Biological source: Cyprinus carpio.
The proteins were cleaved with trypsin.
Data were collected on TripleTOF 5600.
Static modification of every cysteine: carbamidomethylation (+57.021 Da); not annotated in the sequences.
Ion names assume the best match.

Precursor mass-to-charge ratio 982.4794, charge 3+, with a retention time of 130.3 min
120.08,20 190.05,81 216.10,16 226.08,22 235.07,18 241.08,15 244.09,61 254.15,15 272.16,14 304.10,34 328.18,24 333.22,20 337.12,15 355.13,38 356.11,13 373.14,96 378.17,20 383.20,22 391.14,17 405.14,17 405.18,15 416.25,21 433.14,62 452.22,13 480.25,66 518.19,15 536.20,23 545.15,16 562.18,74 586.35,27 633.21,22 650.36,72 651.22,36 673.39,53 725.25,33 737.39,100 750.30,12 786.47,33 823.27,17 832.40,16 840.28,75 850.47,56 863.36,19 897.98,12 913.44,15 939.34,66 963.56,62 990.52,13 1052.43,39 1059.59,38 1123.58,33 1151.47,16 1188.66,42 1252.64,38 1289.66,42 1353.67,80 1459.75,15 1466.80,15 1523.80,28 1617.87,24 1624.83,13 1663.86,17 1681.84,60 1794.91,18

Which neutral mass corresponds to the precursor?
Neutral mass = 3 × (m/z − 1.00728) = 2944.416 Da.

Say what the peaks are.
[(737.39, "y7"), (373.14, "int NEE"), (190.05, "b1"), (1353.67, "y12"), (840.28, "b6"), (562.18, "b4"), (650.36, "y6"), (480.25, "y4"), (939.34, "b7"), (433.14, "b3"), (963.56, "y9"), (244.09, "int NE"), (1681.84, "y16"), (850.47, "y8"), (673.39, "y7-CH4SO"), (1052.43, "b8"), (1059.59, "y10-CH4SO"), (1252.64, "y11"), (355.13, "int NEE-H2O"), (304.10, "b2"), (1123.58, "y10"), (725.25, "b5"), (786.47, "y8-CH4SO"), (1523.80, "y14"), (1617.87, "y16-CH4SO"), (536.20, "int NEEY"), (226.08, "int NE-H2O"), (416.25, "y4-CH4SO"), (333.22, "y3"), (378.17, "int YDV"), (1794.91, "y17"), (405.14, "a3"), (1663.86, "y16-H2O"), (1151.47, "b9"), (545.15, "b4-NH3"), (405.18, "int SGIM(ox)"), (254.15, "int LGT-H2O"), (272.16, "int LGT"), (1624.83, "y15"), (897.98, "y17^2")]

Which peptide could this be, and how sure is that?
#1 (ac)-M(ox)NEEYDVIVLGTGLTECILSGIM(ox)SVK [very high]

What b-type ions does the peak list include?
b1, b2, b3, b4, b5, b6, b7, b8 and b9.

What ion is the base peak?
What appears at m/z 737.39 is y7, namely the last 7 residues (SGIMSVK), charge 1+.